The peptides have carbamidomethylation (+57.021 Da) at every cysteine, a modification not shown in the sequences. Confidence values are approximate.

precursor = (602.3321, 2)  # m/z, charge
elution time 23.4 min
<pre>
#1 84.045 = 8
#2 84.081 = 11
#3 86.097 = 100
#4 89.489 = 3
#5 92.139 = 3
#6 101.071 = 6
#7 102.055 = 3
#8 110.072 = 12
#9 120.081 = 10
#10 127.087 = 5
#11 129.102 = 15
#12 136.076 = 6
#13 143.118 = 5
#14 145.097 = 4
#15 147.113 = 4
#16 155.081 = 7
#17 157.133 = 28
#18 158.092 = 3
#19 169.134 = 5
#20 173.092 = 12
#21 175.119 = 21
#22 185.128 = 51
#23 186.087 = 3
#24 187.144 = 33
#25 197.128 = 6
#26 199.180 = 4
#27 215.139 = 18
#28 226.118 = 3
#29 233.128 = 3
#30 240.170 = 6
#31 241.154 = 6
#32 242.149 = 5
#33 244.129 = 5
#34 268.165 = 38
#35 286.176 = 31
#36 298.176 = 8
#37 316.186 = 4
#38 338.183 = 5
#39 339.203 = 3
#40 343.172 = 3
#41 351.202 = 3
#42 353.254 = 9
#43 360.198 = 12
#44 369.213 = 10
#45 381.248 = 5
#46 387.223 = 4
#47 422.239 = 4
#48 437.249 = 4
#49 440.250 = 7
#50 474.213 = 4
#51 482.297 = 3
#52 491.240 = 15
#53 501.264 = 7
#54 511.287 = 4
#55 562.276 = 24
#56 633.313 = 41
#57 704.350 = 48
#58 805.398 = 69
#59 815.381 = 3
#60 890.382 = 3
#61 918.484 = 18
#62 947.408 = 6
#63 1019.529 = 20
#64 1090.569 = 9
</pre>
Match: IATLTAAAMGQR
Probability: 99%
Modified residues: none
Monoisotopic mass: 1202.6441 Da
Mass error: +4.6 ppm
Bond coverage: 10 of 11
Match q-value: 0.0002
From protein: Glucose-1-phosphate cytidylyltransferase (rfbF, C7G9D9)
Stretches of unproven order: G10-Q11
Fragment assignments: 86.10 -> imm(L/I) | 805.40 -> y8 | 185.13 -> b2 | 704.35 -> y7 | 633.31 -> y6 | 268.17 -> b3-H2O | 187.14 -> internal-TL-CO | 286.18 -> b3 | 157.13 -> a2 | 562.28 -> y5 | 175.12 -> y1 | 1019.53 -> y10 | 215.14 -> internal-TL | 918.48 -> y9 | 491.24 -> y4 | 360.20 -> y3 | 173.09 -> internal-AT | 1090.57 -> y11 | 298.18 -> internal-TLT-H2O | 84.05 -> imm(Q-NH3) | 501.26 -> y10-H2O 2+ | 155.08 -> internal-AT-H2O | 101.07 -> imm(Q) | 197.13 -> internal-TL-H2O | 244.13 -> internal-TAA | 381.25 -> b4-H2O | 316.19 -> internal-TLT | 145.10 -> internal-AT-CO | 387.22 -> internal-ATLT | 474.21 -> y4-NH3 | 226.12 -> internal-TAA-H2O | 343.17 -> y3-NH3 | 186.09 -> internal-GQ | 482.30 -> b5-H2O | 158.09 -> y1-NH3

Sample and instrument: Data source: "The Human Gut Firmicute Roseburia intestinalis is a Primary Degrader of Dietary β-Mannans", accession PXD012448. The sample was obtained from Roseburia intestinalis L1-82. The sample: strain: L1-82; genome: PRJNA30005; medium: YCFA with 0.5% acetylated galactoglucomannan; time: mid-exponential phase. The digestion used trypsin. Which instrument and fragmentation? Q Exactive and HCD.